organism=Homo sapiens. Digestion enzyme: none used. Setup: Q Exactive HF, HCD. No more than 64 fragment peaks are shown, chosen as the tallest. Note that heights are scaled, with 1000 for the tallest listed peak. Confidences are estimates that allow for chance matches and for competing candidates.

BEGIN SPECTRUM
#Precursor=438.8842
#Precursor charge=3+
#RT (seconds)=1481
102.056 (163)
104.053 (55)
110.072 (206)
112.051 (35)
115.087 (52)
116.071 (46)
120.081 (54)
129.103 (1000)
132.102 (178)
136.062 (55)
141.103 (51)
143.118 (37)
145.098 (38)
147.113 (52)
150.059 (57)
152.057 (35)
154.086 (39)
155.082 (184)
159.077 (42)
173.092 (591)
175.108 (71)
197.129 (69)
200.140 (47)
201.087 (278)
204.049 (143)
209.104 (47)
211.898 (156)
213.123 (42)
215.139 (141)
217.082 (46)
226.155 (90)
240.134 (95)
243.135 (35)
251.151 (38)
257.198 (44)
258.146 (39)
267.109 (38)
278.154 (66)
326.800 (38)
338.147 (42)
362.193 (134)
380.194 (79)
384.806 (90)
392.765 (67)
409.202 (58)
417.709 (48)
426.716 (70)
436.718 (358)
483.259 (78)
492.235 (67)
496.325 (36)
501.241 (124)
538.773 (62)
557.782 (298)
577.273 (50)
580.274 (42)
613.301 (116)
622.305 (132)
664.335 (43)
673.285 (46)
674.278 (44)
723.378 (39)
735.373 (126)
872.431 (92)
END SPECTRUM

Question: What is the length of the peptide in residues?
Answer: 11 residues.

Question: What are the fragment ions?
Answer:
* 150.059 = y1
* 278.154 = y2
* 664.335 = y5
* 735.373 = y6
* 872.431 = y7
* 436.718 = y7^2
* 501.241 = y8^2
* 557.782 = y9^2
* 622.305 = y10^2
* 201.087 = b2
* 580.274 = b5
* 492.235 = y8-H2O^2
* 613.301 = y10-H2O^2
* 173.092 = a2
* 338.147 = int(EHA)
* 380.194 = int(IEH)
* 102.056 = imm(E)
* 104.053 = imm(M)
* 110.072 = imm(H)

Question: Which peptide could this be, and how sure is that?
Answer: AEIEHAEKEKM - confident, 99%

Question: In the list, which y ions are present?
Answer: y1, y2, y5, y6, y7, y8, y9 and y10.